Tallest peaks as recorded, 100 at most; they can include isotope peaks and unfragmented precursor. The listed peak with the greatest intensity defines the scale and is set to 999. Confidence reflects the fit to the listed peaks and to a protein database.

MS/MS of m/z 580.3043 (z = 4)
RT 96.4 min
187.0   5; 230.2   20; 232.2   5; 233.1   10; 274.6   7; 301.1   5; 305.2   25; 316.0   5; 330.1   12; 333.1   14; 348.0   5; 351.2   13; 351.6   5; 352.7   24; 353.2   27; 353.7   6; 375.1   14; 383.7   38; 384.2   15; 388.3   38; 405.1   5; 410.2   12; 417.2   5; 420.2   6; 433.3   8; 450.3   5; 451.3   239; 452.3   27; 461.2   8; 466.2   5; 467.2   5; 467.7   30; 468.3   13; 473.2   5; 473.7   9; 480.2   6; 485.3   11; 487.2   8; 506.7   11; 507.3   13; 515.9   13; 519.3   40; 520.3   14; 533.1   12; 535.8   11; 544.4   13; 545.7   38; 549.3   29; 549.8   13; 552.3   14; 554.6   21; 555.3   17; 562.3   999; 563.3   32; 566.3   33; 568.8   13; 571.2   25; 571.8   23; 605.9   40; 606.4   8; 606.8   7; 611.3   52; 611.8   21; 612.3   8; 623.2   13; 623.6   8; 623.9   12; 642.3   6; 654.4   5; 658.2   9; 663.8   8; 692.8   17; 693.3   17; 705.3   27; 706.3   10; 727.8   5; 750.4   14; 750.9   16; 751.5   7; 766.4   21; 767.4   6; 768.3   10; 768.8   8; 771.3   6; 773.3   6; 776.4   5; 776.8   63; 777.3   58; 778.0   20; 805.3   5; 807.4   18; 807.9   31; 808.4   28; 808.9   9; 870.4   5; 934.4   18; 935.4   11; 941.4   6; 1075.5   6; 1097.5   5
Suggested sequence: [+304.2071]-DVWNDYIDQVWEK[+304.2071]
Confidence: 0.99
Mods: a TMTpro tag on the N-terminus and a TMTpro tag on K13
Intensity explained: 59%
Bonds covered: 6 of 12
Neutral mass: 2317.188 Da
Residues the ladder does not order: D1-V2, N4-Y6, D8-V10, W11-E12
Annotation:
y3^2+	383.7
y1	451.3
y1 13C	452.3
b2	519.3
b2 13C	520.3
b6^2+	549.3
y2-18	562.3
b7^2+	605.9
y7^2+	611.3
b3	705.3
b3 13C	706.3
y3	766.4
y3 13C	767.4
b10^2+	776.8

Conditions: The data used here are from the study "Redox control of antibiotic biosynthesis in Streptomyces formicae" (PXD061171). Source organism: Streptomyces formicae. Conditions of this sample: material: whole-cell biomass; medium: SFM agar; time: 5 days growth. Proteins were proteolysed with trypsin. Measured on Orbitrap Eclipse (CID). Expect fragment mass errors of up to 0.5 m/z.